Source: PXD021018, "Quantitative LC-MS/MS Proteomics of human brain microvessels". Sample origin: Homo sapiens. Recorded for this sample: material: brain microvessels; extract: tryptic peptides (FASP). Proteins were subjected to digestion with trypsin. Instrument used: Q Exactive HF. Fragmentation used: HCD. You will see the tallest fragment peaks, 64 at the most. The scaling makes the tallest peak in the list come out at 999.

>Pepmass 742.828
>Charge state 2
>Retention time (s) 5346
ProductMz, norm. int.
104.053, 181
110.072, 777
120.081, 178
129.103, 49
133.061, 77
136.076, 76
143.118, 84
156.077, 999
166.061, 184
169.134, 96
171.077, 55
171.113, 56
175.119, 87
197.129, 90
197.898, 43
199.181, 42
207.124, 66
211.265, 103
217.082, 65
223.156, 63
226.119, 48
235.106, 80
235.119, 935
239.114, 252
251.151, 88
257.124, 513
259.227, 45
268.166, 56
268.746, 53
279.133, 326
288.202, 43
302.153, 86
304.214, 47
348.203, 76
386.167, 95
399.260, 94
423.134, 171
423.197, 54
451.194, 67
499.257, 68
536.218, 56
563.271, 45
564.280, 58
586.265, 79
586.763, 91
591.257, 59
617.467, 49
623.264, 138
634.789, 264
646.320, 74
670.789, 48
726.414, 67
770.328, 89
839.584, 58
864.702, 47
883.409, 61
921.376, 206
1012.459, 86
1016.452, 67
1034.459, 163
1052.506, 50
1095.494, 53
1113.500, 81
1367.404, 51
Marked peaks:
- 156.08: y1
- 235.12: int(PH)
- 110.07: imm(H)
- 257.12: y2
- 634.79: y10^2
- 239.11: y2-H2O
- 921.38: y7
- 120.08: imm(F)
- 423.13: int(C(cam)DF)
- 1034.46: y8
- 623.26: int(PHLC(cam)D)
- 386.17: y3
- 586.76: y9^2 iso1
- 770.33: int(PHLC(cam)DF)
- 251.15: int(HL)
- 586.27: y9^2
- 348.20: int(PHL)
- 646.32: y5
- 499.26: y4
- 451.19: b4
- 1016.45: y8-H2O
- 207.12: int(PH-CO)
- 217.08: b2
- 223.16: int(HL-CO)
- 564.28: b5
- 536.22: int(LC(cam)DF)
- 423.20: a4
Call: TDPHLC(cam)DFLETH (0.99)
Mods: carbamidomethylation on C6 | Formula: C64H93N17O22S | Calculated mass: 1483.6402 Da | Share of listed intensity explained: 67% | Backbone bonds with an ion: 9 of 11 | Protein match: Ferritin light chain (FTL, P02792) | Residues: 122-133 | Observed mass: 1483.641 Da | Specificity: one end was not made by the enzyme